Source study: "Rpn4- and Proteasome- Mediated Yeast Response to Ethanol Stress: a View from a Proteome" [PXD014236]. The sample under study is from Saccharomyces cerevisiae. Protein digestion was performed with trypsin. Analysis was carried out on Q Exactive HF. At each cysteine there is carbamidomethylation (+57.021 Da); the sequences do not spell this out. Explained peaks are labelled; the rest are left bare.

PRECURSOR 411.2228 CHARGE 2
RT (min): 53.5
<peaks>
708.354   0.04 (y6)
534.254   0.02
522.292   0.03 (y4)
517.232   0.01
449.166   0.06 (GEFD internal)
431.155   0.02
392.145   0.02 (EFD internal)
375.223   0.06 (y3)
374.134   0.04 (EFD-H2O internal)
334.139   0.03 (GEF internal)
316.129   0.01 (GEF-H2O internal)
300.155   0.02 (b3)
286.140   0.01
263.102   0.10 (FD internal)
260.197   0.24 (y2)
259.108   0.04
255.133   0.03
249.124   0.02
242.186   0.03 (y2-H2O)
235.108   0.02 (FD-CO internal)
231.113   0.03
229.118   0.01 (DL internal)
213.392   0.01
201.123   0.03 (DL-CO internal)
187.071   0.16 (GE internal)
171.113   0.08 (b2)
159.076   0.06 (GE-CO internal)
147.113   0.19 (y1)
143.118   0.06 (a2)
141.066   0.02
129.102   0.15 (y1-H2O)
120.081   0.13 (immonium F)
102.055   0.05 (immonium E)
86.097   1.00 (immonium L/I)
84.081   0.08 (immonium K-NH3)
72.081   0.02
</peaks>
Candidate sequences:
- LGEFDLK: 99%
PTMs: none | Theoretical neutral mass: 820.4331 Da | Intensity explained: 92% | Bond coverage: 6 of 6 | Observed mass: 820.431 Da | Order not shown by the fragments: none